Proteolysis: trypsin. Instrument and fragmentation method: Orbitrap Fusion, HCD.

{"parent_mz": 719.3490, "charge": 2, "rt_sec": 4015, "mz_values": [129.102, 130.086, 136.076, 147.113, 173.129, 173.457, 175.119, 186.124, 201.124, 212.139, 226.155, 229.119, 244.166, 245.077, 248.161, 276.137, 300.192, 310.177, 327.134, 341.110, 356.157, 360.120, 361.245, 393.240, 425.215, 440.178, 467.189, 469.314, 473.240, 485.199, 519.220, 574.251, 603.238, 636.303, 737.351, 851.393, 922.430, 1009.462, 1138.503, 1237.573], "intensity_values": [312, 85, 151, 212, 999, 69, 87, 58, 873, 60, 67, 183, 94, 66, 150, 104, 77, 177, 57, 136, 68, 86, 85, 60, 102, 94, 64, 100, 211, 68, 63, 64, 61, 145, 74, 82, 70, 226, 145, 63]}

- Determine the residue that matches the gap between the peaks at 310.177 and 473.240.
  The residue mass of tyrosine (Y) is 163.063, which matches the gap of 163.063.

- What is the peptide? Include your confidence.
  SLVESANTYYYK 0.99

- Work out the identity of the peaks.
  - y1-H2O, 129.102
- y1-NH3, 130.086
- imm. Y, 136.076
- y1, 147.113
- a2, 173.129
- b2, 201.124
- internal VE, 229.119
- b3, 300.192
- y2, 310.177
- internal YY, 327.134
- y3, 473.240
- y4, 636.303
- y5, 737.351
- y6, 851.393
- y7, 922.430
- y8, 1009.462
- y9, 1138.503
- y10, 1237.573

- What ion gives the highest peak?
  The signal at m/z 173.129 is annotated a2: the first 2 residues (SL), charge 1+, minus CO.

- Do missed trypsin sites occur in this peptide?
  Count: 0.

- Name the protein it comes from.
  Penicillin-binding protein 2 (mrdA, D5RD59), residues 379 to 390.

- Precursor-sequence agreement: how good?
  The mass error is +0.8 ppm, as the calculated m/z is 719.3485.